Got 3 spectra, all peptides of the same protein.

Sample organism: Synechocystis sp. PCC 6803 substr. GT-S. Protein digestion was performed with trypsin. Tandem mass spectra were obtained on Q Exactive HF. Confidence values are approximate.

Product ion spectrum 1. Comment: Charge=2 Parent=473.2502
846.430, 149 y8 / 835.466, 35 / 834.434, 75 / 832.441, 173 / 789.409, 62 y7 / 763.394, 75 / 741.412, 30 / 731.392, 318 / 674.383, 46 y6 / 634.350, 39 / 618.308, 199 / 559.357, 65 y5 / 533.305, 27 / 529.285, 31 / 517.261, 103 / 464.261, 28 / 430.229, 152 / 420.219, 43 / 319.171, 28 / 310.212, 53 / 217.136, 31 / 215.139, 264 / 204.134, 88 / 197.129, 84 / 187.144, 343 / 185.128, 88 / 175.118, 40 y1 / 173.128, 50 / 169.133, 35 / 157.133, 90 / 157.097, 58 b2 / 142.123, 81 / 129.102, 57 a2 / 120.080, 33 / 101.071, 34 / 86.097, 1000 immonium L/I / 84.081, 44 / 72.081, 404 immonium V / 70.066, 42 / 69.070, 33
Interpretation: VGDDGTLIR, 0.90
Further peaks fit a co-eluting peptide: ITLTSPEGK (2+, m/z 473.27): y2 204.134, b2 215.139, y4 430.229, y5 517.261, y6 618.308, y7 731.392, y8 832.441

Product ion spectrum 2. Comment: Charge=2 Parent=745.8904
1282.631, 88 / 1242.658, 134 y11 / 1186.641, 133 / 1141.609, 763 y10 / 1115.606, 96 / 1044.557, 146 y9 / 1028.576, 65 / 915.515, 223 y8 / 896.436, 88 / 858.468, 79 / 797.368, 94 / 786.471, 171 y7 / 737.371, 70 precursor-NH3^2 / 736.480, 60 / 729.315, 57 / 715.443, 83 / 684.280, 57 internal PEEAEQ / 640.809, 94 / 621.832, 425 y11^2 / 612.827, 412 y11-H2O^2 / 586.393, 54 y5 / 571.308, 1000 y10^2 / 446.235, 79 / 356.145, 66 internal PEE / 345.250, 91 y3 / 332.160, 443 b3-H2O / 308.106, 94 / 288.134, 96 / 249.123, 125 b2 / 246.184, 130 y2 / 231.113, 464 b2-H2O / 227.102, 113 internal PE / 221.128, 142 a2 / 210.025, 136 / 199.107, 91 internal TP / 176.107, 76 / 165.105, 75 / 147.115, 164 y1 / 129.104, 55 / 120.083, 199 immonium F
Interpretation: FTTPEEAEQIVVK, 0.99

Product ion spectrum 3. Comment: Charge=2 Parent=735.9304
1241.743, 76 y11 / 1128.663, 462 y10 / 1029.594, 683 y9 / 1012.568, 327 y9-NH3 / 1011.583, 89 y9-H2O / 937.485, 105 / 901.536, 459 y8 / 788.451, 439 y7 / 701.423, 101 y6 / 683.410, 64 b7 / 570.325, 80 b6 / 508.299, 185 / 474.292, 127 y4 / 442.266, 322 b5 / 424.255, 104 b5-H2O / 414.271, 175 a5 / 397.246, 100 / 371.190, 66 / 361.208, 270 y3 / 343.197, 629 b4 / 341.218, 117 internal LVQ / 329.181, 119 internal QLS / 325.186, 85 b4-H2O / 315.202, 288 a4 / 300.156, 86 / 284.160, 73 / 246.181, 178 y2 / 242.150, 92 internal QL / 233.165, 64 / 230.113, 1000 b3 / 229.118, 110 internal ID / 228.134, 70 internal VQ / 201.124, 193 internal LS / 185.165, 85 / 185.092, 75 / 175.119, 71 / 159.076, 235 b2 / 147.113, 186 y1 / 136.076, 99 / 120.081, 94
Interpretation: TGALVQLSNLIDVK, 0.99

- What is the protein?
  Cation or drug efflux system protein (slr0369, Q55584).

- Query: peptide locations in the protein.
  FTTPEEAEQIVVK (250-262), VGDDGTLIR (263-271), TGALVQLSNLIDVK (802-815).

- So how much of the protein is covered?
  Of the 1083 residues in the protein, the peptides cover 36, or 3%.